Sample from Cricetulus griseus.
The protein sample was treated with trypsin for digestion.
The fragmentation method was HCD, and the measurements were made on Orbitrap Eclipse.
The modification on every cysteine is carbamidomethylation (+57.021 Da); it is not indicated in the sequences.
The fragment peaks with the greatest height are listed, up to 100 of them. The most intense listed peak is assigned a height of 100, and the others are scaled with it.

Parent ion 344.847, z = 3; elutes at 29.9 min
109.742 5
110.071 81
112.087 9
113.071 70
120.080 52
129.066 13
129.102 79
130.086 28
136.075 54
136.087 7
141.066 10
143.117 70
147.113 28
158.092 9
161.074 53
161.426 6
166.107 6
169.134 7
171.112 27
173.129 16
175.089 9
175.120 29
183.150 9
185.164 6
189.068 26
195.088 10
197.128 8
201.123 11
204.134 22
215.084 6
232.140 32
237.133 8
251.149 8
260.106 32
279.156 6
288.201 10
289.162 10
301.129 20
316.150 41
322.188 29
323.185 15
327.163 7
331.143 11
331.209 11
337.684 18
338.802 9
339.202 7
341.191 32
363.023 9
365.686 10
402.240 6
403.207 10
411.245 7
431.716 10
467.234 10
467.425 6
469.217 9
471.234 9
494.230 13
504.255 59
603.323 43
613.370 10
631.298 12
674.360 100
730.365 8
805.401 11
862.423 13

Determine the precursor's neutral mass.
1031.519 Da, obtained as 3 × (m/z − 1.00728).

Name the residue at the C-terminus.
Lysine (K).

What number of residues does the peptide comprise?
The peptide is 10 residues long.

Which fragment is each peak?
147.113 is y1 | 204.134 is y2 | 341.191 is y3 | 504.255 is y4 | 603.323 is y5 | 674.360 is y6 | 337.684 is y6 2+ | 805.401 is y7 | 403.207 is y7 2+ | 862.423 is y8 | 431.716 is y8 2+ | 467.234 is y9 2+ | 171.112 is b2 | 129.102 is y1-H2O | 130.086 is y1-NH3 | 143.117 is a2 | 129.066 is internal-AG | 161.074 is internal-GM-CO | 189.068 is internal-GM | 195.088 is internal-HG | 260.106 is internal-AGM | 301.129 is internal-YH | 331.143 is internal-AGMA | 471.234 is internal-AVYH | 110.071 is Imm-H | 136.075 is Imm-Y

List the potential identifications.
VAGMAVYHGK
Certainty: high